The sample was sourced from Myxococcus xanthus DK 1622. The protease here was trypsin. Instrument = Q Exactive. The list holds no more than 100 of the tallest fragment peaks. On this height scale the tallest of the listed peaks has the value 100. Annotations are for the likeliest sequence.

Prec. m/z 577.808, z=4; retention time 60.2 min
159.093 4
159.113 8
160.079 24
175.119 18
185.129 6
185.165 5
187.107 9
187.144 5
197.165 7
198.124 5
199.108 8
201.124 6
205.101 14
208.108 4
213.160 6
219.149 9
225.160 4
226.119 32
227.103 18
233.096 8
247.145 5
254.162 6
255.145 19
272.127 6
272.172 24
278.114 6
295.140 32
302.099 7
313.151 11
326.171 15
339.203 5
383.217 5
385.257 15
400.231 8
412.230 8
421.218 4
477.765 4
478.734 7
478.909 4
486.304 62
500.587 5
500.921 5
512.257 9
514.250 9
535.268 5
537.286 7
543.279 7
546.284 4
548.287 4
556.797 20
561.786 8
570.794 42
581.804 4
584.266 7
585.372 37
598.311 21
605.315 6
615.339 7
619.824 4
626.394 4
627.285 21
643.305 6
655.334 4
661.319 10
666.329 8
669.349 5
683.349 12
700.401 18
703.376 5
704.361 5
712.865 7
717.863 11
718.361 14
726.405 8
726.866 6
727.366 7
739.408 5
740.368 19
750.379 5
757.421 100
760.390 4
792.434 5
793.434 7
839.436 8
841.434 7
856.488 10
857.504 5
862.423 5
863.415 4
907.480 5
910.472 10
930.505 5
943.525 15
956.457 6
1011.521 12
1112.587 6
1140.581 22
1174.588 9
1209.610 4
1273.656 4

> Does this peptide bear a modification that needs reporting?
Nope.

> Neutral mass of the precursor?
Taking the proton mass 1.00728 off the m/z and then multiplying by 4 gives 2307.203 Da.

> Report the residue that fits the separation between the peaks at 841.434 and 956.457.
Between the peaks lies a gap of 115.023, matching aspartate (D), for which the residue mass is 115.027.

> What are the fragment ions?
y7 757.421
y4 486.304
b10²⁺ 570.794
y5 585.372
int(PQS-H2O) 295.140
int(PQ) 226.119
y2 272.172
b10 1140.581
b5 598.311
y2-NH3 255.145
y6 700.401
y1 175.119
y3 385.257
y9 943.525
b13-H2O²⁺ isotope 718.361
b12²⁺ 683.349
int(PQS) 313.151
b13-H2O²⁺ 717.863
y8 856.488
b9²⁺ 514.250
int(SV) 187.107
int(SV-CO) 159.113
b10-H2O²⁺ 561.786
b6 726.405
b4 412.230
int(DDA) 302.099
int(PQSVGD) 584.266
b7 841.434
b8²⁺ 478.734
b13²⁺ isotope 727.366
b13²⁺ 726.866
b2 254.162
b8 956.457
a10 1112.587
int(VT) 201.124
int(VGD) 272.127
int(AL) 185.129
int(LPQ) 339.203
int(PQ-CO) 198.124
b16²⁺ 862.423
y7-H2O 739.408
b7²⁺ 421.218
Imm-W 159.093

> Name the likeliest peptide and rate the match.
RPSAWKDDALPQSVGDVTLPR
How sure: near certain, 99%

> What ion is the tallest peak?
The ion observed at m/z 757.421 is y7. It represents the last 7 residues (GDVTLPR), charge 1+.

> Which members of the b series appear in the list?
b2, b4, b5, b6, b7, b8, b9, b10, b12, b13 and b16.